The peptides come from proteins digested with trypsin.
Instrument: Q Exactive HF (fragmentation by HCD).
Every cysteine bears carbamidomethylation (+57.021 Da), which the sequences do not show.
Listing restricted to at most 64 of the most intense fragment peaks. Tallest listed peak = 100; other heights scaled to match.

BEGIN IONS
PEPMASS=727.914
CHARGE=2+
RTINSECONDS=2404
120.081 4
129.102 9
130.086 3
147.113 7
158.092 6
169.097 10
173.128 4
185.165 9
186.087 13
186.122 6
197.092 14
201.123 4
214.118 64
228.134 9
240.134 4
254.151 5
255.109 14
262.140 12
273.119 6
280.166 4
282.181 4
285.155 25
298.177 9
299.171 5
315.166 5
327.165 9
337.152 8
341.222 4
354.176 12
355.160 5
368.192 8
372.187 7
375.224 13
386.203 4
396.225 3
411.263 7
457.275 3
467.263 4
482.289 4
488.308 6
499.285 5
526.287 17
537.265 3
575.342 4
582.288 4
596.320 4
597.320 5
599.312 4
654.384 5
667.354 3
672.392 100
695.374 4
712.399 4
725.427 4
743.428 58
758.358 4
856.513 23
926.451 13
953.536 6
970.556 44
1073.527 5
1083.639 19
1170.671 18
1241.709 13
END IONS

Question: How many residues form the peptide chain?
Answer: Residues: 14.

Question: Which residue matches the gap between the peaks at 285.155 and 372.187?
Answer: Observed difference: 87.032. Matching residue: serine (S). Residue mass: 87.032.

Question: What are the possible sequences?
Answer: VNASLNLAPSLLDK - 0.99

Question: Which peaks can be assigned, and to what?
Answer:
| m/z | ion |
|---|---|
| 129.102 | y1-H2O |
| 130.086 | y1-NH3 |
| 147.113 | y1 |
| 158.092 | NA-CO internal |
| 169.097 | AP internal |
| 173.128 | SL-CO internal |
| 186.087 | NA internal |
| 186.122 | a2 |
| 197.092 | b2-NH3 |
| 201.123 | SL internal |
| 214.118 | b2 |
| 228.134 | LN internal |
| 255.109 | NAS-H2O internal |
| 262.140 | y2 |
| 273.119 | NAS internal |
| 280.166 | PSL-H2O internal |
| 282.181 | LAP internal |
| 285.155 | b3 |
| 298.177 | PSL internal |
| 299.171 | NLA internal |
| 315.166 | SLN internal |
| 354.176 | b4-H2O |
| 355.160 | b4-NH3 |
| 372.187 | b4 |
| 375.224 | y3 |
| 386.203 | NASL internal |
| 396.225 | NLAP internal |
| 411.263 | PSLL internal |
| 467.263 | b5-H2O |
| 488.308 | y4 |
| 526.287 | PSLLD internal |
| 575.342 | y5 |
| 582.288 | b6-NH3 |
| 599.312 | b6 |
| 654.384 | y6-H2O |
| 672.392 | y6 |
| 695.374 | b7-NH3 |
| 712.399 | b7 |
| 743.428 | y7 |
| 856.513 | y8 |
| 953.536 | y9-NH3 |
| 970.556 | y9 |
| 1083.639 | y10 |
| 1170.671 | y11 |
| 1241.709 | y12 |

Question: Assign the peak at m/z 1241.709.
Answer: The ion observed at m/z 1241.709 is y12. It represents the last 12 residues (ASLNLAPSLLDK), charge 1+.